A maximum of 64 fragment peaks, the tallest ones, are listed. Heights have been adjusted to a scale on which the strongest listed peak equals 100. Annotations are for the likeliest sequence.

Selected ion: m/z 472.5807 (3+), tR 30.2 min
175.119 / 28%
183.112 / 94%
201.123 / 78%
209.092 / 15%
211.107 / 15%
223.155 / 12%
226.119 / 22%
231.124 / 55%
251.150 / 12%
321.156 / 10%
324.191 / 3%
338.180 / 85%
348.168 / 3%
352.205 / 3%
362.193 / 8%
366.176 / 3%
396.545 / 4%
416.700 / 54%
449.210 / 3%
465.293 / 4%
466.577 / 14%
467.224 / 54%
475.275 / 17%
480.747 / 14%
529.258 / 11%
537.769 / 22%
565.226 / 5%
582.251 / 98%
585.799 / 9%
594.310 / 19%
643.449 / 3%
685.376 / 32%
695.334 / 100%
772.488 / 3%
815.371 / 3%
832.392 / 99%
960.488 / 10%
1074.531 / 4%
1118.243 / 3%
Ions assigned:
| m/z | ion |
|---|---|
| 175.119 | y1 |
| 338.180 | y2 |
| 467.224 | y3 |
| 582.251 | y4 |
| 695.334 | y5 |
| 348.168 | y5(2+) |
| 832.392 | y6 |
| 416.700 | y6(2+) |
| 960.488 | y7 |
| 480.747 | y7(2+) |
| 1074.531 | y8 |
| 537.769 | y8(2+) |
| 594.310 | y9(2+) |
| 396.545 | y9(3+) |
| 321.156 | y2-NH3 |
| 449.210 | y3-H2O |
| 565.226 | y4-NH3 |
| 815.371 | y6-NH3 |
| 529.258 | y8-NH3(2+) |
| 585.799 | y9-NH3(2+) |
| 211.107 | b2-H2O |
| 324.191 | b3-H2O |
| 201.123 | a2 |
| 466.577 | parent-H2O(3+) |
| 223.155 | internal HI-CO |
| 251.150 | internal HI |
| 366.176 | internal HID |
Assignment: EVLNKHIDEYR (firm)
PTMs: none; Formula: C62H98N18O20; Calculated monoisotopic mass: 1414.7205 Da; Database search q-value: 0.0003

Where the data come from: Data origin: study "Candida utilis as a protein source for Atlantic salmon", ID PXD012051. Organism: Salmo salar. Recorded for this sample: material: blood plasma. Proteins were cut into peptides with trypsin. Tandem mass spectra were obtained on Q Exactive.